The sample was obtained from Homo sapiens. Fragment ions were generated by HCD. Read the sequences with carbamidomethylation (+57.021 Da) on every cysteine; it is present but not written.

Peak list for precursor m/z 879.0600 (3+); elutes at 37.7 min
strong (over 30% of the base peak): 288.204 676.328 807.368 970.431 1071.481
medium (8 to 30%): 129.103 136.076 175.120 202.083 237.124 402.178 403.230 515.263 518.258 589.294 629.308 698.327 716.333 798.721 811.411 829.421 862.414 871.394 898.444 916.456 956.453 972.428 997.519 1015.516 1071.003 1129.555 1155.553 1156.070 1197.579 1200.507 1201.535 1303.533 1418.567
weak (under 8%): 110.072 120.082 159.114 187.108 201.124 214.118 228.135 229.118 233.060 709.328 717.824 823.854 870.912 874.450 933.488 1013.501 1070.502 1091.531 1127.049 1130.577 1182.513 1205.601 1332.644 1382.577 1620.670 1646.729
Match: [+42.0106]-YHINSISVNSDYETYMSADDLR
Confidence in the match: good
Mods: acetylation on the N-terminus; Chemical formula: C113H167N29O42S; Matched intensity: 52%; Species: Homo sapiens; Precursor neutral mass: 2634.158 Da; Order not fixed by the main ion series: Y1-E13
Identified fragments: 175.120 [y1] | 288.204 [y2] | 403.230 [y3] | 518.258 [y4] | 589.294 [y5] | 676.328 [y6] | 807.368 [y7] | 970.431 [y8] | 1071.481 [y9] | 1182.513 [y10-H2O] | 709.328 [b12-H2O^2+] | 159.114 [int(SV-CO)] | 187.108 [int(SV)] | 201.124 [int(SI)] | 202.083 [int(NS)] | 214.118 [int(VN)] | 228.135 [int(IN)] | 229.118 [int(DL)] | 110.072 [H immonium] | 136.076 [Y immonium]